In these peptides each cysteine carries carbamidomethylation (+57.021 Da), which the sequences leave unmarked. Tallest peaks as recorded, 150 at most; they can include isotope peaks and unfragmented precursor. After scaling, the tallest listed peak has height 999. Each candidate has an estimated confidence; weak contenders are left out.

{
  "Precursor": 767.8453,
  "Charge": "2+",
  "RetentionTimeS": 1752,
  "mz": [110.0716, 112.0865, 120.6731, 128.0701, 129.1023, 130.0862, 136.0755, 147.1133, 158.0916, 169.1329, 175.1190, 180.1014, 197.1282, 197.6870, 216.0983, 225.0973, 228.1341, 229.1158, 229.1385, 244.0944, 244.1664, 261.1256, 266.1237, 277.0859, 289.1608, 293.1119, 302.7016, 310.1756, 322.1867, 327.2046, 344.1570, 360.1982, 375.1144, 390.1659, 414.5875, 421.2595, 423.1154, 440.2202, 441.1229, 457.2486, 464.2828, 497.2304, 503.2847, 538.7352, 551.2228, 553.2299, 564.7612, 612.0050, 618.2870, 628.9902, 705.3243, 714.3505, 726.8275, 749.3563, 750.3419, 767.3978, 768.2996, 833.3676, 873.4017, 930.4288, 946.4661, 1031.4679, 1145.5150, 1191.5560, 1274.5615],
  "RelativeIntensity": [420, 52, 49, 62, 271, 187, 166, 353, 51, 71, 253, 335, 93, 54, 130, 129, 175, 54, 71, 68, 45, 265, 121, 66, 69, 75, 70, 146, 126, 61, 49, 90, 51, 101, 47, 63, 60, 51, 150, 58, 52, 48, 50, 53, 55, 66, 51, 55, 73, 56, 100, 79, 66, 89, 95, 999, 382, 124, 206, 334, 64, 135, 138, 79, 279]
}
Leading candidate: LM(+15.99)ENTGPASEEGQR
ID confidence: 0.99
Other candidates: none
Modified residues: oxidation on M2; Molecular formula: C60H99N19O26S; Mass error: +2.0 ppm; Matched intensity: 25%; Protein: FHA domain-containing protein (slmp-1, U4PEB6)
Fragment ions: 175.1190 y1 | 360.1982 y3 | 618.2870 y5 | 705.3243 y6 | 873.4017 y8 | 930.4288 y9 | 1031.4679 y10 | 1145.5150 y11 | 1274.5615 y12 | 261.1256 b2 | 390.1659 b3 | 158.0916 y1-NH3 | 197.1282 b2-CH4SO | 112.0865 imm R-NH3

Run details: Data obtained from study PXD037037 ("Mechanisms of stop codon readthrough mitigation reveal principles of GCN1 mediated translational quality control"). Organisms in this study: Caenorhabditis elegans and Homo sapiens. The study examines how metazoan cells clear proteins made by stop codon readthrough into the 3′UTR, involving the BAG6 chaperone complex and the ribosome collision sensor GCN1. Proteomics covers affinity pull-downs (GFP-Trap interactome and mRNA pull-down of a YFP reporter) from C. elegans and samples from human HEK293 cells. Protease used: trypsin. Fragmentation by HCD; spectra measured on Q Exactive HF.